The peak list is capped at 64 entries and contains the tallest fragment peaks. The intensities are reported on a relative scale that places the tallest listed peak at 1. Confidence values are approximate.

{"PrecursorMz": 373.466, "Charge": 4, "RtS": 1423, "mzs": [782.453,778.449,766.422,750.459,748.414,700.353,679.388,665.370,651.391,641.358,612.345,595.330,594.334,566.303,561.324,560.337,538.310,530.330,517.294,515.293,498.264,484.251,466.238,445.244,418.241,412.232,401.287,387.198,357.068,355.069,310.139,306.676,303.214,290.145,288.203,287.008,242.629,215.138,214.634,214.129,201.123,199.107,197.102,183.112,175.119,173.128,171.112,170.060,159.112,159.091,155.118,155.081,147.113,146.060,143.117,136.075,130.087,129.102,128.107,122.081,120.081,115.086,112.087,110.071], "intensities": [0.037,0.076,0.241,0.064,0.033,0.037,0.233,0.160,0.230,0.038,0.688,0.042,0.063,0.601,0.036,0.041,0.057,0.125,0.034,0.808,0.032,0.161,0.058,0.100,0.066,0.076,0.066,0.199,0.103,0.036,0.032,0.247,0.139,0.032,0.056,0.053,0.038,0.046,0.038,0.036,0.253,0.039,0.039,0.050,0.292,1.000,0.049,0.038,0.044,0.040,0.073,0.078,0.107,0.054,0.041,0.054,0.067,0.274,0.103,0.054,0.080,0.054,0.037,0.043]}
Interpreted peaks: 147.113 y1 +K, 303.214 y2 +R, 418.241 y3 +D, 515.293 y4 +P, 782.453 y7 +GLP, 201.123 b2 +TV, 612.345 b6, 306.676 b6++, 766.422 b8 +PG, 129.102 y1-H2O, 130.087 y1-NH3, 498.264 y4-NH3, 183.112 b2-H2O, 594.334 b6-H2O, 748.414 b8-H2O, 173.128 a2, 143.117 internal-GL-CO, 155.081 internal-PG, 171.112 internal-GL, 199.107 internal-PT, 214.129 internal-GR, 310.139 internal-PPD, 412.232 internal-GRPT, 466.238 internal-PPDR, 112.087 imm. R-NH3
Proposed peptide: TVGRPTPGLPPDRK
How sure: 0.99
PTMs: none
Chemical formula: C65H111N21O19
Calculated mass: 1489.8365 Da
Matched intensity: 55%
Bonds covered: 8 of 13
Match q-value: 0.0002
Source protein: Small nuclear ribonucleoprotein Sm D3 (PANT1444_LOCUS21722, A0A7S0I635)
Position in protein: 141-154
Measured neutral mass: 1489.835 Da
Residues whose order the peaks leave open: T1-V2, G3-T6, L9-P10

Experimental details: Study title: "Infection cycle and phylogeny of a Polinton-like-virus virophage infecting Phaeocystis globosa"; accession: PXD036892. Experimental condition: method: Q Exactive HF. The sample was digested using trypsin. Peptides were fragmented with HCD.